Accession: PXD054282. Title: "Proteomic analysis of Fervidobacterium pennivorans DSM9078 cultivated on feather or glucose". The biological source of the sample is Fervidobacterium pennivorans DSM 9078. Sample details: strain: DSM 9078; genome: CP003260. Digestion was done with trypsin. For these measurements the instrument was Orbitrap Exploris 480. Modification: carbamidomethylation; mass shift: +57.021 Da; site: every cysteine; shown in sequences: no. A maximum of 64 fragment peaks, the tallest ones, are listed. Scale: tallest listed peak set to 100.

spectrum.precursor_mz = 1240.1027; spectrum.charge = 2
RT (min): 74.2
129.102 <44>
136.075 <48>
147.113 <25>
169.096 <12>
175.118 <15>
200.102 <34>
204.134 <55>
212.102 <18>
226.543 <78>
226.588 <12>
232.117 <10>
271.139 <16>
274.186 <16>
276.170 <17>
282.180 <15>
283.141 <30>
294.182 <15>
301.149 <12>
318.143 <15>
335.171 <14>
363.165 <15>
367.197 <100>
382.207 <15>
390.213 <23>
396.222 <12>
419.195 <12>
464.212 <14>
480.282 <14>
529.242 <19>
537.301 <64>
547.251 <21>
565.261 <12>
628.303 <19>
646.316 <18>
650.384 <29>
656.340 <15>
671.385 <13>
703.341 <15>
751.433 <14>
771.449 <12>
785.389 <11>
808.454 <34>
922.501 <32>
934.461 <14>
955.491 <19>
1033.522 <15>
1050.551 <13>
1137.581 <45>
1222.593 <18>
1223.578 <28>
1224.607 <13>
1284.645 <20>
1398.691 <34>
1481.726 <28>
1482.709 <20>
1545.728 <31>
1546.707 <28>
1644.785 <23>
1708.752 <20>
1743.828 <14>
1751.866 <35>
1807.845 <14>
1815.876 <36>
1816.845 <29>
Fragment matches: 147.113 y1, 204.134 y2, 367.197 y3, 480.282 y4, 537.301 y5, 650.384 y6, 751.433 y7, 808.454 y8, 922.501 y9, 1050.551 y10, 1137.581 y11, 1284.645 y12, 1398.691 y13, 1545.728 y14, 1644.785 y15, 1815.876 y17, 200.102 b3, 363.165 b4, 464.212 b5, 565.261 b6, 934.461 b10, 129.102 y1-H2O, 1033.522 y10-NH3, 1481.726 y14-CH4SO, 1751.866 y17-CH4SO, 547.251 b6-H2O, 646.316 b7-H2O, 703.341 b8-H2O, 335.171 a4, 271.139 int(VGN), 136.075 imm. Y
Top hit: GAAYTTVGNVM[+15.9949]NFSQNGTLGIYGK (99%)
Modified residues: oxidation on M11 | Molecular formula: C108H167N29O36S | Calculated mass: 2478.1849 Da | Explained intensity: 60% | Cleavages seen: 20 of 23 | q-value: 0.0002 | Protein match: Outer membrane protein beta-barrel domain-containing protein (Ferpe_0628, H9UB64) | Location: 88-111 | Protein's organism: Fervidobacterium pennivorans | Order not shown by the fragments: G1-A3, G8-N9